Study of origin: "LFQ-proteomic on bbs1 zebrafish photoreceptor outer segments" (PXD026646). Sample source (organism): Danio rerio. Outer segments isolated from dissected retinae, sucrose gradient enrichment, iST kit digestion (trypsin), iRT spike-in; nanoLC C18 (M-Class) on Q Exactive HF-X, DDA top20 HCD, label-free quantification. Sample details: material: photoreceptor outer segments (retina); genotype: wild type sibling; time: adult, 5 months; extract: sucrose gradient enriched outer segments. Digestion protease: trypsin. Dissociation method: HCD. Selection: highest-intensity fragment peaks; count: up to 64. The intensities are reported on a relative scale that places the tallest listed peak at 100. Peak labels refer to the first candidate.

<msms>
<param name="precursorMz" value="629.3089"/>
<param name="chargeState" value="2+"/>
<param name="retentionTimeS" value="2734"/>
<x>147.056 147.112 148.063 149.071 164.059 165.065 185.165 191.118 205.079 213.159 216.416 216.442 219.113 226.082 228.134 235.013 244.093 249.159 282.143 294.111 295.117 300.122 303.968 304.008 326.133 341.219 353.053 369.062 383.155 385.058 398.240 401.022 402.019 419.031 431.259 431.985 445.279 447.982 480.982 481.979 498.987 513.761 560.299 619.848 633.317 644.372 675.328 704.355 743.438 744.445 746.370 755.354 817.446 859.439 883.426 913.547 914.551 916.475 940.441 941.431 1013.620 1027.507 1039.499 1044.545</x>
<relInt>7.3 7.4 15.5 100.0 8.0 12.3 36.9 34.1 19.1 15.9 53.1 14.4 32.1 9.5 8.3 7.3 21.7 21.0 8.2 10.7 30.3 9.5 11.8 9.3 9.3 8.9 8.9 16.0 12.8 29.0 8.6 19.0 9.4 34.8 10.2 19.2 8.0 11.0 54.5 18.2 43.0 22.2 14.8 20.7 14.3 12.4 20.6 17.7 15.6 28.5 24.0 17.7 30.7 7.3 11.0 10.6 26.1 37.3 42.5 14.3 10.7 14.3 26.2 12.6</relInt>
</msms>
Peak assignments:
147.112	y1 +K
755.354	y7
883.426	y8 +Q
940.441	y9 +G
1039.499	y10 +V
219.113	b2 +AF
191.118	a2
Candidate: AFVGQTFTSGDK
Estimated confidence: probable
Alternatives: none
Modifications: none; Chemical formula: C56H84N14O19; Calculated mass: 1256.6037 Da; Error: -0.4 ppm; Bond coverage: 5 of 11; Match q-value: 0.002; Measured neutral mass: 1256.603 Da
Probable second peptide in the scan: QDVGIVQAAVQK, charge 2, m/z 628.36; its peaks: b2 244.093, y4 445.279, y6 644.372, y7 743.438, y9 913.547